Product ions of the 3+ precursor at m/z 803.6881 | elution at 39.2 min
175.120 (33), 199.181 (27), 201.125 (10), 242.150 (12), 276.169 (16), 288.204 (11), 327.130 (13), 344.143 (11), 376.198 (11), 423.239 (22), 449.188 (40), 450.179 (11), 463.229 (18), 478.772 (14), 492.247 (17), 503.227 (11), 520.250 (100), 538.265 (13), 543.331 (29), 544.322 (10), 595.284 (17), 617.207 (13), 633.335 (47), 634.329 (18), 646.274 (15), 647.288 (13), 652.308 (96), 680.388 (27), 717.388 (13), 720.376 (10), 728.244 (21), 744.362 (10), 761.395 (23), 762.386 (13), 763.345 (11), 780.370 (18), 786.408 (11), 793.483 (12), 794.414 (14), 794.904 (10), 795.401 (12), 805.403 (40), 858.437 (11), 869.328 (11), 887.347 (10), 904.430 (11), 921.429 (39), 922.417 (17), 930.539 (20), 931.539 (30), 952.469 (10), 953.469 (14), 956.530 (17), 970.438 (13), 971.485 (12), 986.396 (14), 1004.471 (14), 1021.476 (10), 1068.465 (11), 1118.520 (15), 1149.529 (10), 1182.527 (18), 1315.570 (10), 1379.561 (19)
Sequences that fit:
1) EGYC[Carbamidomethyl]FTEVLQNM[Oxidation]C[Carbamidomethyl]QIGSSNR - 0.90
Modified residues: carbamidomethylation on C4, oxidation on M12 and carbamidomethylation on C13
Chemical formula: C98H153N29O36S3
Monoisotopic mass: 2408.0195 Da
Error: +9.5 ppm
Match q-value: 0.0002
Species: Homo sapiens
Precursor neutral mass: 2408.042 Da
Stretches of unproven order: E1-V8, L9-N11, S18-N19
Interpreted peaks: 175.120 [y1]; 376.198 [y3]; 463.229 [y4]; 503.227 [y5-17]; 520.250 [y5]; 633.335 [y6]; 744.362 [y7-17]; 761.395 [y7]; 921.429 [y8]; 986.396 [b8]; 1004.471 [y9-64]; 1068.465 [y9]

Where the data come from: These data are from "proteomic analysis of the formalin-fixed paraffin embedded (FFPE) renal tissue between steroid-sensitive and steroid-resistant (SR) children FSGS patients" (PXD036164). This sample is of Homo sapiens origin. The sample: material: kidney biopsy, formalin-fixed paraffin-embedded; clinical group: focal segmental glomerulosclerosis (children). The proteins underwent trypsin digestion. Data were collected with HCD fragmentation on Q Exactive HF.